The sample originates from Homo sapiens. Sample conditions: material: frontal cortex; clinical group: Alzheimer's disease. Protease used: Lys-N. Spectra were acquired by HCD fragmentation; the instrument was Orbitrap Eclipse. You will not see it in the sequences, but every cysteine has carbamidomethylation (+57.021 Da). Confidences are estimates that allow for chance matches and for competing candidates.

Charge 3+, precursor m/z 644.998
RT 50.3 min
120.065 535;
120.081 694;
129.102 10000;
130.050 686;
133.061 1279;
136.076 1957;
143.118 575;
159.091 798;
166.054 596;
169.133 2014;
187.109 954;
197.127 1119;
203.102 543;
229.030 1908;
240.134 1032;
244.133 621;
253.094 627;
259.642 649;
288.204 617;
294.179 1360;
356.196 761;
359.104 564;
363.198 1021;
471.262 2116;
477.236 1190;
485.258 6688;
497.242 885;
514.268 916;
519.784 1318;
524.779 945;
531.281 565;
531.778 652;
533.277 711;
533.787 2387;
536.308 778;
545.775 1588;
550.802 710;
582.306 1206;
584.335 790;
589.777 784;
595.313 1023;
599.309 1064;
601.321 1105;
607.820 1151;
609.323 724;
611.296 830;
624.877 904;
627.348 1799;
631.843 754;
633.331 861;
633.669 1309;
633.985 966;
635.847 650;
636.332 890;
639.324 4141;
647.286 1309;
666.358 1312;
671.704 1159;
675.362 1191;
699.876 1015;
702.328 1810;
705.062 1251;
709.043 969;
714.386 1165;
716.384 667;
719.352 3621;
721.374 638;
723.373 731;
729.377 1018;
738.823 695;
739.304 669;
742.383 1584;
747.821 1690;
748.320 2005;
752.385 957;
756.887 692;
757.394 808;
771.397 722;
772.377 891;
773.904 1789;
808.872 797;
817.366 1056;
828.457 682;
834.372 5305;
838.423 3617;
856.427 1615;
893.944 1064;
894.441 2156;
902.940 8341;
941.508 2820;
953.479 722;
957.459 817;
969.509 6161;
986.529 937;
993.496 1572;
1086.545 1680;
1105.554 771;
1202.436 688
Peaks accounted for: 902.94 y16++, 485.26 b9-NH3++, 969.51 b9-NH3+, 834.37 y7+, 639.32 precursor-NH3+++, 719.35 y6+, 838.42 y15++, 894.44 y16-NH3++, 702.33 y6-NH3+, 773.90 y14++, 133.06 y1+, 714.39 y13-H2O++, 607.82 b11++, 599.31 b11-NH3++, 893.94 y16-H2O++, 817.37 y7-NH3+, 240.13 b2-H2O+, 986.53 b9+, 514.27 y4-NH3+, 636.33 b12++, 723.37 y13++, 771.40 b14-NH3++, 828.46 b7+, 531.28 y4+
Peptide candidates: {"KEETRLATGLDGMRIEN": "99%"}
Monoisotopic mass: 1931.9735 Da; Intensity explained: 39%; Protein: Opioid-binding protein/cell adhesion molecule (OPCML, Q14982); Location: 258-274; Organism: Homo sapiens; Residues whose order the peaks leave open: R5-A7, T8-G9, R14-E16